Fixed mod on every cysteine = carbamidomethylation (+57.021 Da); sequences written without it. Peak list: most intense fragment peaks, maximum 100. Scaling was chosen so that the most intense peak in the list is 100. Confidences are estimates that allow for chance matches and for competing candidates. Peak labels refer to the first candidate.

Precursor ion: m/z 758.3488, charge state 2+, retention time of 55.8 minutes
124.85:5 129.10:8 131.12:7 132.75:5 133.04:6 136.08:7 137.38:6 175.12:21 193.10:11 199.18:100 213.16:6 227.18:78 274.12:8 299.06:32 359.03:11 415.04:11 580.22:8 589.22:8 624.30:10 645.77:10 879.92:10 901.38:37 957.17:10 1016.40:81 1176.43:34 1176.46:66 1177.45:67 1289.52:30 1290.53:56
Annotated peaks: 175.12 y1, 624.30 y5, 901.38 y7, 1016.40 y8, 1176.43 y9, 1289.52 y10, 227.18 b2, 199.18 a2, 274.12 int LC, 133.04 C(cam) immonium, 136.08 Y immonium
Sequence: ILLCDNM[Dioxidation]ANTYR (prob. 90%)
Modified residues: dioxidation on M7
Elemental formula: C62H102N18O22S2
Theoretical neutral mass: 1514.6857 Da
Precursor mass error: -1.8 ppm
Matched intensity: 55%
Cleavages seen: 6 of 11
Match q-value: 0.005
Organism: Drosophila melanogaster
Neutral mass: 1514.683 Da

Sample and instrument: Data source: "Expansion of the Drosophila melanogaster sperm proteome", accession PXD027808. The sample was obtained from Drosophila melanogaster. The sample: strain: w1118; material: sperm from seminal vesicles; time: 7 days old; medium: cornmeal medium. The protein sample was treated with trypsin for digestion. Recorded on Q Exactive.